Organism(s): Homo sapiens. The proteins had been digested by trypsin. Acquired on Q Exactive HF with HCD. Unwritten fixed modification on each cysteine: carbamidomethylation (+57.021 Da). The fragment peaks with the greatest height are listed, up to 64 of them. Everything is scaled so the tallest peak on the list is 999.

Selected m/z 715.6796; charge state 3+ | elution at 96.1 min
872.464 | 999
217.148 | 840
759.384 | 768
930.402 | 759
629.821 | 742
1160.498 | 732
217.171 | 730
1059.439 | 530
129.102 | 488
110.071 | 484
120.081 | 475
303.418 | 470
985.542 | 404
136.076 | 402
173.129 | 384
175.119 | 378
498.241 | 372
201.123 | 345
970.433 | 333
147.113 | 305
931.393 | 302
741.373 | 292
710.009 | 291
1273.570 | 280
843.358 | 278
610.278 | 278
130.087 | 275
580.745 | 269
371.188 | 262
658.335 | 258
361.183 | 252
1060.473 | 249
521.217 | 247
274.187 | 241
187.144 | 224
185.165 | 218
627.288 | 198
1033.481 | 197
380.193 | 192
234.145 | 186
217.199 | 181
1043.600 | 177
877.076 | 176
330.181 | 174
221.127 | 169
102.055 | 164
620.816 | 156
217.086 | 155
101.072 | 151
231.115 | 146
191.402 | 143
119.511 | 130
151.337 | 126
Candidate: RPEFQTLLTESESEHGER
Probability correct: 99%
Other candidates: n/a
PTMs: none | Monoisotopic mass: 2144.0134 Da | Mass error: +1.7 ppm | Explained intensity: 50% | Bonds covered: 11 of 17 | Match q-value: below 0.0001 | Source protein: EPM2A-interacting protein 1 (EPM2AIP1, Q7L775) | Location: 315-332 | Species: Homo sapiens | Observed mass: 2144.017 Da | Stretches of unproven order: R1-Q5, E12-S13, G16-E17
Peak identities:
* 872.464 = b7
* 759.384 = b6
* 930.402 = y8
* 1160.498 = y10
* 1059.439 = y9
* 110.071 = imm. H
* 120.081 = imm. F
* 985.542 = b8
* 175.119 = y1
* 498.241 = y4
* 741.373 = b6-H2O
* 710.009 = prec-NH3^3+
* 1273.570 = y11
* 843.358 = y7
* 580.745 = y10^2+
* 371.188 = b6-H2O^2+
* 658.335 = b5
* 361.183 = y3
* 521.217 = y9-H2O^2+
* 627.288 = y5
* 380.193 = b6^2+
* 102.055 = imm. E
* 101.072 = imm. Q